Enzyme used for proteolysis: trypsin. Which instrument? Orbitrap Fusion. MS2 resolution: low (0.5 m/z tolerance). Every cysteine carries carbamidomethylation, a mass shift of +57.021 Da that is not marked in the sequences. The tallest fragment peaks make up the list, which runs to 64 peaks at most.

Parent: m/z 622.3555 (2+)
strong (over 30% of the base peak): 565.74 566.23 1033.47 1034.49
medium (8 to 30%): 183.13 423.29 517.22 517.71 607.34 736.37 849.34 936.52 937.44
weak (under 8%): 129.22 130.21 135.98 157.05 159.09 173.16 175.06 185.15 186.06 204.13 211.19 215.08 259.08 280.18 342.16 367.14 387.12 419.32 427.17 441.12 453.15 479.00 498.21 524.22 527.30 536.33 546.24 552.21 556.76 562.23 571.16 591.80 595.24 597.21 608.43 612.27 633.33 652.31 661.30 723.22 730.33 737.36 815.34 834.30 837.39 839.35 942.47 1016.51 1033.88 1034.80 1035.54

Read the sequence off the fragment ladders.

The precursor ion (m/z 622.3555, charge 2+) has a neutral mass of 1242.696 Da.

The y series goes from the C-terminus, and its starting value is water plus a proton (19.018):
y1 175.06: +156.04 = R
y3 423.29: +248.23 = possibly F + T, or M(+15.99) + T (order not shown)
y4 536.33: +113.04 = L/I
y5 607.34: +71.01 = A
y6 736.37: +129.03 = E
y7 849.34: +112.97 = L/I
y8 936.52: +87.18 = S
y9 1033.47: +96.95 = P
Beyond the last y ion, up to the whole peptide (MH+): 210.23 = possibly L/I + P (order not shown)

Reading, N- to C-terminus: [210.23 Da]PSLEAL[248.23 Da]R (unresolved stretches are given as masses). I and L are not distinguished.

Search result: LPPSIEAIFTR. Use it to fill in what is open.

- LP: calculated 210.137, observed 210.23
- FT: calculated 248.116, observed 248.23
Its calculated mass is 1242.697 Da, and the precursor gives 1242.696.

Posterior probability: 0.99
Ion assignments: 1033.47 [y9]; 565.74 [y10 2+]; 736.37 [y6]; 607.34 [y5]; 183.13 [a2]; 936.52 [y8]; 517.22 [y9 2+]; 849.34 [y7]; 423.29 [y3]; 937.44 [y8 13C]; 175.06 [y1]; 157.05 [y1-H2O]; 536.33 [y4]; 259.08 [y2-NH3]; 737.36 [y6 13C]; 608.43 [y5 13C]; 280.18 [a3]; 367.14 [a4]; 211.19 [b2]; 1016.51 [y9-NH3]